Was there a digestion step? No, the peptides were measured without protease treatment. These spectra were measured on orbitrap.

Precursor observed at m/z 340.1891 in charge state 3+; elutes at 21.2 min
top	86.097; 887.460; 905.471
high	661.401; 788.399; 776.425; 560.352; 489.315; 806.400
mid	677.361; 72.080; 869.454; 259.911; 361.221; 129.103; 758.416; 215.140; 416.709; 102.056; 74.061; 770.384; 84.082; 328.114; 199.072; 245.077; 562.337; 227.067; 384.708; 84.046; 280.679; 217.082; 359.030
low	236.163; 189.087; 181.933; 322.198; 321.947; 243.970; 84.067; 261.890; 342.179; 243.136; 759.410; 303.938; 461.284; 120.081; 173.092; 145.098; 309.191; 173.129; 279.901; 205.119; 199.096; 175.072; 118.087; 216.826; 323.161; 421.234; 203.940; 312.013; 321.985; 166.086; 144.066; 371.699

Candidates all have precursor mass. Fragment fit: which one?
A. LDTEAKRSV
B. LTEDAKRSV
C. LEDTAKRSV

Best fit: C
Matched b and y fragment ions: 7 for A, 8 for B and 10 for C.

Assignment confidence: confident, 99%
Fragment annotation:
72.080	imm. V
74.061	imm. T
84.046	imm. E-H2O
84.082	imm. K-NH3
86.097	imm. L/I
102.056	imm. E
118.087	y1
145.098	int(TA-CO)
173.092	int(TA)
189.087	int(DT-CO)
199.072	int(DT-H2O)
205.119	y2
215.140	a2
217.082	int(DT)
227.067	int(ED-H2O)
243.136	b2
245.077	int(ED)
280.679	y5++
322.198	y6-H2O++
361.221	y3
489.315	y4
560.352	y5
661.401	y6
758.416	y7-H2O
776.425	y7
887.460	y8-H2O
905.471	y8